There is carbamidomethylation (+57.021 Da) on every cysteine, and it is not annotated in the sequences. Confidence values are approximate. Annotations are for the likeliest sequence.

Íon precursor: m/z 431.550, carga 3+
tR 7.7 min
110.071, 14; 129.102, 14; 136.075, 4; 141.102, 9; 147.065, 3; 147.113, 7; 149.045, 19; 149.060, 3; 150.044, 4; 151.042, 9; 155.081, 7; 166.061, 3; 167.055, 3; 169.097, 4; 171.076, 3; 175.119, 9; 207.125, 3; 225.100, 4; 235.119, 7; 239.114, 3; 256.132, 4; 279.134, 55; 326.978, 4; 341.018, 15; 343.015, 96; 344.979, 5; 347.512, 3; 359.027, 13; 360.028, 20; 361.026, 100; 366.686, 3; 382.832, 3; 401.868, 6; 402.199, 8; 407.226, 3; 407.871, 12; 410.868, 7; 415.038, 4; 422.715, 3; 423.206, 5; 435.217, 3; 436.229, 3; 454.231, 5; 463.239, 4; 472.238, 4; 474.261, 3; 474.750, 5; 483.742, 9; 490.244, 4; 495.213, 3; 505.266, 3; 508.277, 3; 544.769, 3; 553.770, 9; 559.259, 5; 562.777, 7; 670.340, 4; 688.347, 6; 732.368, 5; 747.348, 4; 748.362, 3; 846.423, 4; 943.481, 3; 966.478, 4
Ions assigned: 110.071 is imm H; 136.075 is imm Y; 141.102 is a2; 169.097 is b2; 279.134 is y2; 366.686 is y6^2+; 407.226 is y3; 407.871 is y11^3+; 435.217 is y7^2+; 483.742 is y8^2+; 490.244 is int(PGTPH); 508.277 is y4; 553.770 is y10-18^2+; 562.777 is y10^2+; 688.347 is int(PHSHTK); 732.368 is y6; 966.478 is y8
Sequence: APGTPHSHTKPY, 0.99
Modifications: none; Molecular formula: C58H85N17O17; Calculated mass: 1291.6309 Da; Share of listed intensity explained: 26%; Backbone bonds with an ion: 8 of 11; Protein's organism: Bos taurus; Observed mass: 1291.628 Da

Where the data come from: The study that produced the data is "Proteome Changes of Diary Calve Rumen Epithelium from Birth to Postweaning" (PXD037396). Organism(s): Bos taurus. The protease here was trypsin. Run on Q Exactive HF, fragmented with HCD.